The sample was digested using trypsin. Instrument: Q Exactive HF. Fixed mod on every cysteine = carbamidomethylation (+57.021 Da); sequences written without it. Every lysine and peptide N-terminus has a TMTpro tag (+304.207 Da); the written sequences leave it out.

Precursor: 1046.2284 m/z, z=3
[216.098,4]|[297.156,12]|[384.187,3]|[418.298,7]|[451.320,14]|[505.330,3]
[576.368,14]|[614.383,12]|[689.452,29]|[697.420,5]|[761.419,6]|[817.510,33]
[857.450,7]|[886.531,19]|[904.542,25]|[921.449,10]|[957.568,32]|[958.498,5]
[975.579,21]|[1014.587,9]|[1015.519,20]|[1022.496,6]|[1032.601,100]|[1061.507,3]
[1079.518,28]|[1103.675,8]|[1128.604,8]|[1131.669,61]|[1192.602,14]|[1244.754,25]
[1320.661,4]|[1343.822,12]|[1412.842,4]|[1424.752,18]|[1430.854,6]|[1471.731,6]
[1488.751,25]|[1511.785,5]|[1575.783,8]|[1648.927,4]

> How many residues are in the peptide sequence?
24 residues.

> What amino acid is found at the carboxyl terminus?
The residue is lysine (K).

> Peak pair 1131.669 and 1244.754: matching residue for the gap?
The difference is 113.085, which corresponds to leucine or isoleucine (L/I), residue mass 113.084.

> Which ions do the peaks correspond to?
{"y1": 451.320, "y2": 614.383, "y3": 761.419, "y4": 921.449, "y5": 1022.496, "y6": 1079.518, "y7": 1192.602, "y8": 1320.661, "y10": 1488.751, "y11": 1575.783, "b1": 418.298, "b2": 505.330, "b3": 576.368, "b4": 689.452, "b5": 817.510, "b6": 904.542, "b7": 975.579, "b8": 1032.601, "b9": 1131.669, "b10": 1244.754, "b11": 1343.822, "b12": 1430.854, "b14": 1648.927, "y3-64": 697.420, "y4-64": 857.450, "y5-64": 958.498, "y6-64": 1015.519, "y6-18": 1061.507, "y7-64": 1128.604, "y10-64": 1424.752, "y10-17": 1471.731, "y11-64": 1511.785, "b6-18": 886.531, "b7-18": 957.568, "b8-18": 1014.587, "b12-18": 1412.842, "a9": 1103.675, "internal QS": 216.098, "internal PAQ": 297.156, "internal SPAQ": 384.187}

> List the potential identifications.
ISALQSAGVIVSMSPAQLGTCM(+15.99)YK [0.99]

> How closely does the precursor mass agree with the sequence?
Computed m/z 1046.2282, giving +0.2 ppm error.

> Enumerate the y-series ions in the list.
y1, y2, y3, y4, y5, y6, y7, y8, y10 and y11.

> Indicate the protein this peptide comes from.
Succinate--CoA ligase [ADP/GDP-forming] subunit alpha, mitochondrial (Suclg1, P13086), residues 315 to 338.